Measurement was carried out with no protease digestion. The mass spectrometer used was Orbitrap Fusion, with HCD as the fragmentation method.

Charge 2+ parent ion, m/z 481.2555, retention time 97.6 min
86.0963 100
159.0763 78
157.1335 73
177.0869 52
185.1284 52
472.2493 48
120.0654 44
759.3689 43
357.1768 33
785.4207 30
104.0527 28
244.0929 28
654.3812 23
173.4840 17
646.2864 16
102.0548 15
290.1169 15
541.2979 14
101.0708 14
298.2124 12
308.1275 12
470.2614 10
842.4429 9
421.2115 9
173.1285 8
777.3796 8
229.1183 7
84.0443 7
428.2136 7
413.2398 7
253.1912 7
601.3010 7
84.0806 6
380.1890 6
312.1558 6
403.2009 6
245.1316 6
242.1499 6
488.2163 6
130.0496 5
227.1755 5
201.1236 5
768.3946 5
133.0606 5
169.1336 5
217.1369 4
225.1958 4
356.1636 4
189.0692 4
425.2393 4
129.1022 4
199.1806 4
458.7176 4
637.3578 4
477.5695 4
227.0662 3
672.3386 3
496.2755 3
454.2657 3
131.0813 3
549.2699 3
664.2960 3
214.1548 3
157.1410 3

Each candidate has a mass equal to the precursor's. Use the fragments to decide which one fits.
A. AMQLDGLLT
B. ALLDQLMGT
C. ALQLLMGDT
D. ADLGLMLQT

B
b and y ion matches: 2 for A, 14 for B, 4 for C and 5 for D.

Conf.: 99%
Fragment ions: immonium Q-NH3 84.0443, immonium L/I 86.0963, immonium Q 101.0708, y1-H2O 102.0548, immonium M 104.0527, y1 120.0654, a2 157.1335, y2-H2O 159.0763, y2 177.0869, b2 185.1284, int MG 189.0692, int LL-CO 199.1806, int LD-CO 201.1236, int QL-CO 214.1548, int LM-CO 217.1369, int LL 227.1755, int LD 229.1183, int QL 242.1499, int DQ 244.0929, int LM 245.1316, y3-H2O 290.1169, b3 298.2124, y3 308.1275, int LDQ 357.1768, y4-H2O 403.2009, b4 413.2398, y4 421.2115, int LLDQ 470.2614, prec-H2O²⁺ 472.2493, int DQLM 488.2163, b5 541.2979, y5 549.2699, b6-NH3 637.3578, y6-H2O 646.2864, b6 654.3812, y6 664.2960, y7-H2O 759.3689, b7-NH3 768.3946, y7 777.3796, b7 785.4207, b8 842.4429